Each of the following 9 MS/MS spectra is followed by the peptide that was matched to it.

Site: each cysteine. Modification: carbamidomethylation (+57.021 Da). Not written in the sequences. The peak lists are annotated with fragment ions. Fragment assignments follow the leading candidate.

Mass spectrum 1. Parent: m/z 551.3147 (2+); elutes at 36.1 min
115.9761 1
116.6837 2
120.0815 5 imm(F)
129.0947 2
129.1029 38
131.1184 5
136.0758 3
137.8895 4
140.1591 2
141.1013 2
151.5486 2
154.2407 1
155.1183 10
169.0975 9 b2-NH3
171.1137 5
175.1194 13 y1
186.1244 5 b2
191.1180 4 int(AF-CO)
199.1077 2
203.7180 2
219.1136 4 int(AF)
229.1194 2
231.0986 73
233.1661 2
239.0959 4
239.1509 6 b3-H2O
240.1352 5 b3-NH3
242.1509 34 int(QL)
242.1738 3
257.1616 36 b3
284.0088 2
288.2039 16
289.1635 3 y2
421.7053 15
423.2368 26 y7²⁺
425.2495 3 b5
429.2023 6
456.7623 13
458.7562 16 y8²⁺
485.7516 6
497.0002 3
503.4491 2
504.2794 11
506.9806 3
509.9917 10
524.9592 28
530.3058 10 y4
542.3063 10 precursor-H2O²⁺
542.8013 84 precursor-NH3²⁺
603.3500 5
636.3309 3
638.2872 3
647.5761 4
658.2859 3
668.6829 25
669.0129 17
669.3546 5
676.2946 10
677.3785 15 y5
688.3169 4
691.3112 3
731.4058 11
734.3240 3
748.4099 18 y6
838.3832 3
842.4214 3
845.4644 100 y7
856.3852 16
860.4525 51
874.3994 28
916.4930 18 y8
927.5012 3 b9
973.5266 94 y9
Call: KGAPAFQLNR 99%
Share of listed intensity explained: 52%

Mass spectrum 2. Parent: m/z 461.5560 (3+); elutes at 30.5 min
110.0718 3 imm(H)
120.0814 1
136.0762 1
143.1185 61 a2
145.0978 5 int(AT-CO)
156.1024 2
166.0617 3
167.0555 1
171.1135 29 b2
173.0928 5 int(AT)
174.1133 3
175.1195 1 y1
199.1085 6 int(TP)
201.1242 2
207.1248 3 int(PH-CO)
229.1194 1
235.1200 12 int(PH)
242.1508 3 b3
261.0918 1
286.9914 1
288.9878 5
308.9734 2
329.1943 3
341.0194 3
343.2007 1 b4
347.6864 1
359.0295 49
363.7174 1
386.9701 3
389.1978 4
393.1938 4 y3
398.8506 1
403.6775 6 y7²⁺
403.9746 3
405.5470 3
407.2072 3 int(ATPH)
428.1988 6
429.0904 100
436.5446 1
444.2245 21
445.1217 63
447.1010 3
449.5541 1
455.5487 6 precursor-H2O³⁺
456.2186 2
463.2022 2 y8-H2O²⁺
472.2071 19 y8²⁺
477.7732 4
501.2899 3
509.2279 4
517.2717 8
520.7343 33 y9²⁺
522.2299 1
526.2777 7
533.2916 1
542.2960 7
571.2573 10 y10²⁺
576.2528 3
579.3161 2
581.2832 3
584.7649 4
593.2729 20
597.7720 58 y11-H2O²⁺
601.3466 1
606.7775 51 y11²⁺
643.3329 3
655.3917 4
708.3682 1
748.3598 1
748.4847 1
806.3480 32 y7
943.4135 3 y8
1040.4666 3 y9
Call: GLATPHPNSDSMR 99%
Share of listed intensity explained: 49%

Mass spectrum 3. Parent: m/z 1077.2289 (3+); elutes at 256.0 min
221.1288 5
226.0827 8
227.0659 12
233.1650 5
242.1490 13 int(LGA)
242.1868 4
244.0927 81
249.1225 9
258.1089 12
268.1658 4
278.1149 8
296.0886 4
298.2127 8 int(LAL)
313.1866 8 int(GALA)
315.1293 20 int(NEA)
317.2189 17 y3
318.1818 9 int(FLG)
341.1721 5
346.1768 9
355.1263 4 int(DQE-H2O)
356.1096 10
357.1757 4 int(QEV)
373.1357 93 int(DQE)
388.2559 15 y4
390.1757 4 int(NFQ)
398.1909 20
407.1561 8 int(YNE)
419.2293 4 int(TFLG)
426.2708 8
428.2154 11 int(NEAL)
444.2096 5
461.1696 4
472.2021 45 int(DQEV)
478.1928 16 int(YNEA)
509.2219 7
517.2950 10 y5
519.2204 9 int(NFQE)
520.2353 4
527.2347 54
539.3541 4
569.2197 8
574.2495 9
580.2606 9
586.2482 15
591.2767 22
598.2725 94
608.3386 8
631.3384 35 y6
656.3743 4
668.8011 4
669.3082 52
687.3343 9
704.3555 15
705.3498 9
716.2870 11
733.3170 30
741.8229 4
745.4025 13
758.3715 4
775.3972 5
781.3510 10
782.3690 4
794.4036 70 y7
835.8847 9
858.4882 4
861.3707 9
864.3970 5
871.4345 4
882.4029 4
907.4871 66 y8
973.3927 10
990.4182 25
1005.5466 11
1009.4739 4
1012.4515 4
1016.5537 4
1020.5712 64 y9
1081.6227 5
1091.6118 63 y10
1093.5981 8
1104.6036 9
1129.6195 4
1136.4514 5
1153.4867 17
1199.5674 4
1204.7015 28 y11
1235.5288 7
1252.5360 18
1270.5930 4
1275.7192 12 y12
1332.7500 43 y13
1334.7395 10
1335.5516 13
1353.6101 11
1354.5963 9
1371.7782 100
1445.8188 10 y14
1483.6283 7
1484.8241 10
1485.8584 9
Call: [Acetyl]-NKDQEVNFQEYVTFLGALALIYNEALKG 85% or NK[Acetyl]DQEVNFQEYVTFLGALALIYNEALKG 5%
Share of listed intensity explained: 42%

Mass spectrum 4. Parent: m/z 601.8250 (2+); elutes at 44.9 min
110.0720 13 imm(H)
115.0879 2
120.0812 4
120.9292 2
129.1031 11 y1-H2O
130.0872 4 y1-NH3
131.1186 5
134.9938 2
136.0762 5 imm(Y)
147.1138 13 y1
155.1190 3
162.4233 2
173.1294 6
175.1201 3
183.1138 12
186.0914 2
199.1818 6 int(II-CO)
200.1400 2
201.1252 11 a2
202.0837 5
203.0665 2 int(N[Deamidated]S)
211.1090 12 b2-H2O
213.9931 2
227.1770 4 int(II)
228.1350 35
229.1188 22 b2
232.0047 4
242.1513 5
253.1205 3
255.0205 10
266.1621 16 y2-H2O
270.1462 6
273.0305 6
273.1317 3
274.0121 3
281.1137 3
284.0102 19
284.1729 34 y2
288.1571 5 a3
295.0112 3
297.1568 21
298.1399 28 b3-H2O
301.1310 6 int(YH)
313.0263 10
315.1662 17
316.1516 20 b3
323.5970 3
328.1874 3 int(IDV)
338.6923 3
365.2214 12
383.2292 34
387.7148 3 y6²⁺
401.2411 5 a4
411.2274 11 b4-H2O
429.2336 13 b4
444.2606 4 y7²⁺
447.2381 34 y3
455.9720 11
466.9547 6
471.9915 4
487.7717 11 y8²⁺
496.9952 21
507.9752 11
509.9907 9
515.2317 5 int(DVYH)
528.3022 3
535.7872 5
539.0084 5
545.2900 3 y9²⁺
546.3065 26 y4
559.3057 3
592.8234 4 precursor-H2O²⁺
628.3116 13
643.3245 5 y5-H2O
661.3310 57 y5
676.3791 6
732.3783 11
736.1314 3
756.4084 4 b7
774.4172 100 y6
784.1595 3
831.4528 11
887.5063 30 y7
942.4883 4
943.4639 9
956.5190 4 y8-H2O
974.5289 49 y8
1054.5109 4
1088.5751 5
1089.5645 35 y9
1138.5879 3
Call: LN[Deamidated]SIIDVYHK 99%
Share of listed intensity explained: 60%

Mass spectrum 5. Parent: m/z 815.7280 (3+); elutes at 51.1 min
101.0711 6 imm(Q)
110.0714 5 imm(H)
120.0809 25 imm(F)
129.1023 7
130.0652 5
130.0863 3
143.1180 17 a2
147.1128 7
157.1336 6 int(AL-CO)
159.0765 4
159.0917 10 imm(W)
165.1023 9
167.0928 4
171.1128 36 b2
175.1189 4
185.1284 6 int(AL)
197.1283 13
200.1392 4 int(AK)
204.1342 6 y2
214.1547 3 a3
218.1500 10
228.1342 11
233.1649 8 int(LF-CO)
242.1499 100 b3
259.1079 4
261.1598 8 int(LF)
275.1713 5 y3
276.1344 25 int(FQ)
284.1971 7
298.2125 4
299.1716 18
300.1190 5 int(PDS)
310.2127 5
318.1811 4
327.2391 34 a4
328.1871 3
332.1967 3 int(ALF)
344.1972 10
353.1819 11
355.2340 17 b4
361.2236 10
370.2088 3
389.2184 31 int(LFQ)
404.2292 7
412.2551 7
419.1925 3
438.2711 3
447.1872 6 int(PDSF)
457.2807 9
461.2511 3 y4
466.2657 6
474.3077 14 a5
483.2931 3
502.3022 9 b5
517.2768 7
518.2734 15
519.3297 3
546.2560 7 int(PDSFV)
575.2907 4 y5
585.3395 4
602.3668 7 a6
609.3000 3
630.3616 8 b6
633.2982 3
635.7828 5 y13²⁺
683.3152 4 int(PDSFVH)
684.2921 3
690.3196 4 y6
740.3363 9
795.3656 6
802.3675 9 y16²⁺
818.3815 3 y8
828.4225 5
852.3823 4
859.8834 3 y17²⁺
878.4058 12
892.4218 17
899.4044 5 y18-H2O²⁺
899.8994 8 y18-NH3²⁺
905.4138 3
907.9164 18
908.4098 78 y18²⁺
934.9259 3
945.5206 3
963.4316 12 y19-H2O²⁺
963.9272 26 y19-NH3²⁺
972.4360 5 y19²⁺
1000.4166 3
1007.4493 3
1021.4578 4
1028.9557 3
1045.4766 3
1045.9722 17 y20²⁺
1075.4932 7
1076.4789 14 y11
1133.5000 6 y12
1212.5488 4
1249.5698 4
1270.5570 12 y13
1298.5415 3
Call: LGALFQPDSFVHGNSGAGN[Deamidated]NWAKG 90% or LGALFQPDSFVHGNSGAGNN[Deamidated]WAKG 5%
Share of listed intensity explained: 65%

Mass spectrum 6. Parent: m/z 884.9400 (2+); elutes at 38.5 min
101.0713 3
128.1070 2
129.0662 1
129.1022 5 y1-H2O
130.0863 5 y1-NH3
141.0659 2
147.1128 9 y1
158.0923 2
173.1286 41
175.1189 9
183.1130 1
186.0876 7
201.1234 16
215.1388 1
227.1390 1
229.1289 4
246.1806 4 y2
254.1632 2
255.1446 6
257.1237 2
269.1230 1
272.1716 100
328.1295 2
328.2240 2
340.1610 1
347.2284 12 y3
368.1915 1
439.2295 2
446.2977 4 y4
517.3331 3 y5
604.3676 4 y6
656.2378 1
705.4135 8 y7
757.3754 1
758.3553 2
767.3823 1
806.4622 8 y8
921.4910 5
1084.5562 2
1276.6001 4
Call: [Carbamyl]-VAGGAWTYNTTSAVTVK 90%
Share of listed intensity explained: 21%

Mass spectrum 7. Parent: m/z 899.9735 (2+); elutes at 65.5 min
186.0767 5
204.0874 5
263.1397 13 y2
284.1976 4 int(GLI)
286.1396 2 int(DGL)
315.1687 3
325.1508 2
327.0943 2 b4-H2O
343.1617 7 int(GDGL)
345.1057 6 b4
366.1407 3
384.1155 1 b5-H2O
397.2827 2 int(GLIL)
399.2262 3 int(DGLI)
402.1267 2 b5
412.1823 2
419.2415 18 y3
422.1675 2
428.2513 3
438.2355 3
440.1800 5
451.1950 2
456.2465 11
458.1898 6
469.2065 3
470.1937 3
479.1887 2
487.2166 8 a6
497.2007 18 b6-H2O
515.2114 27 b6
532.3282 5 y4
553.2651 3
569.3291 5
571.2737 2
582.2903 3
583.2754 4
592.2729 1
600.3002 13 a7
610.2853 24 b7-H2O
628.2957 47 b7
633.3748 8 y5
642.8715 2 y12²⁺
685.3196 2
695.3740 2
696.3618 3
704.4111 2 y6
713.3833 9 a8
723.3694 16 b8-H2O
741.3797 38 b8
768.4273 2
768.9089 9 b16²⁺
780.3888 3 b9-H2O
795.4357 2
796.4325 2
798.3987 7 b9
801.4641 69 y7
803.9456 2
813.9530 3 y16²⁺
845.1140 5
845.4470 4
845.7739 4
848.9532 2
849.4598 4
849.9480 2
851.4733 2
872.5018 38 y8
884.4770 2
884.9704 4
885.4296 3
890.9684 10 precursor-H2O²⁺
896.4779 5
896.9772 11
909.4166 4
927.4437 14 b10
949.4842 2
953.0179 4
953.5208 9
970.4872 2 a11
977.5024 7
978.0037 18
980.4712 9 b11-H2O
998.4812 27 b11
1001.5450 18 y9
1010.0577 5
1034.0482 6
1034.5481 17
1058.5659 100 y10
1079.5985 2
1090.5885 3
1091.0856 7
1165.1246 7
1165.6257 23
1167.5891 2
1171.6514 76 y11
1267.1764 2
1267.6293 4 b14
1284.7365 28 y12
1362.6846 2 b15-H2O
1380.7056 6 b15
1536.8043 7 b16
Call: GDGDGLILGEAPATLRPF 99%
Share of listed intensity explained: 73%

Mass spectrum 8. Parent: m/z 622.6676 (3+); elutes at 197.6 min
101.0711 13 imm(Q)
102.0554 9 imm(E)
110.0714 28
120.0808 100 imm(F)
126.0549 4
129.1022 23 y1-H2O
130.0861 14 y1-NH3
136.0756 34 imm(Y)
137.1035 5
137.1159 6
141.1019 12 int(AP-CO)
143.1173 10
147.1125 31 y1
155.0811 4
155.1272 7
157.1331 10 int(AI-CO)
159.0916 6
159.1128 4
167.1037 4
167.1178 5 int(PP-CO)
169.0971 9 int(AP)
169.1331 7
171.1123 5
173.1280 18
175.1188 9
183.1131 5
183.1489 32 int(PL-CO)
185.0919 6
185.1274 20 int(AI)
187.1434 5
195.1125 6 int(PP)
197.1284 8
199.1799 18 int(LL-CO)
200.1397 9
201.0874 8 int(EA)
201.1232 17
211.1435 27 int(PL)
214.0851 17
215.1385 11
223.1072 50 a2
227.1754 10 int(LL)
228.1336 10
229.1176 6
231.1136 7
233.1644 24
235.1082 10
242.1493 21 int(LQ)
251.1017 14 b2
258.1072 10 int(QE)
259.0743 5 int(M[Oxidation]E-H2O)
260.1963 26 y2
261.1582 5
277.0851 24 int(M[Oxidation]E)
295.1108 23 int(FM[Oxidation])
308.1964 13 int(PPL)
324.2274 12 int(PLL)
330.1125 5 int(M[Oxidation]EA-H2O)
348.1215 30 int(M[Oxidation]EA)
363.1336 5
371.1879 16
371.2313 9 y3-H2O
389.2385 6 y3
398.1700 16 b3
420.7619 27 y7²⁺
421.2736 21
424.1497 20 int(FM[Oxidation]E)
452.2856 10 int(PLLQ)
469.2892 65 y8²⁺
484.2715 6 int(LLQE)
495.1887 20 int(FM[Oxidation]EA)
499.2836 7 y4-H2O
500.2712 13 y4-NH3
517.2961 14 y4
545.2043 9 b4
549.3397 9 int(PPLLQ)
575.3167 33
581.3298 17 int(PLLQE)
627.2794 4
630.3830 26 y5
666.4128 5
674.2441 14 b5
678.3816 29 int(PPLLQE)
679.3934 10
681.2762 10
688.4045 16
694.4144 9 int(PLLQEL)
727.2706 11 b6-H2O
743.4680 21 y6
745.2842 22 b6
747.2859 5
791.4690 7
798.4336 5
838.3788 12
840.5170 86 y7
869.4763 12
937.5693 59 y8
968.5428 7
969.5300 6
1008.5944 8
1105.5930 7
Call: SYFM[Oxidation]EAIAPPLLQELK 99%
Share of listed intensity explained: 72%

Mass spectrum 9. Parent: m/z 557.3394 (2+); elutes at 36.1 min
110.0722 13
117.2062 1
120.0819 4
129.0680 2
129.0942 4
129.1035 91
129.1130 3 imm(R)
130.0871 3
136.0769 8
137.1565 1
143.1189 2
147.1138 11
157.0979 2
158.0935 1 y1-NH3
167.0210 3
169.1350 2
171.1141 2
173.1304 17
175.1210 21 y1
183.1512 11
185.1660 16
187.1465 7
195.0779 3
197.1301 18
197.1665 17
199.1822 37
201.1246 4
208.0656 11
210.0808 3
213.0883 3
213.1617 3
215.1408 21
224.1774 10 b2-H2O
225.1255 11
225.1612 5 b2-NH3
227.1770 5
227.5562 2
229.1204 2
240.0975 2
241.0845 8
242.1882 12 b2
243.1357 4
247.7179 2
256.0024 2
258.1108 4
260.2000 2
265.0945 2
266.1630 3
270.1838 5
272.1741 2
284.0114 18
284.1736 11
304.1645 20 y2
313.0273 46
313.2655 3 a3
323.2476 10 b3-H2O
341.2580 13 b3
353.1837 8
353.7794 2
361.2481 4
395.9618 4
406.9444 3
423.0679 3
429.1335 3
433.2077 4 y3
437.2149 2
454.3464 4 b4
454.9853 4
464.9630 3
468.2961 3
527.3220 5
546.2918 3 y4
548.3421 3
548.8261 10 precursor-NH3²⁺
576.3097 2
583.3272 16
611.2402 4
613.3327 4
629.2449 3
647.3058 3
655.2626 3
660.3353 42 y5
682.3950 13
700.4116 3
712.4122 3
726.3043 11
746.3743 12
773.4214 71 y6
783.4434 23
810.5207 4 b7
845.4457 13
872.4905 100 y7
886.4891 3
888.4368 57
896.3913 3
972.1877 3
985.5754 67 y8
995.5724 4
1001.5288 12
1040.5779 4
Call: KLVINLEER 99%
Share of listed intensity explained: 37%

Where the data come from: Organism: Homo sapiens. Fragmentation type: HCD.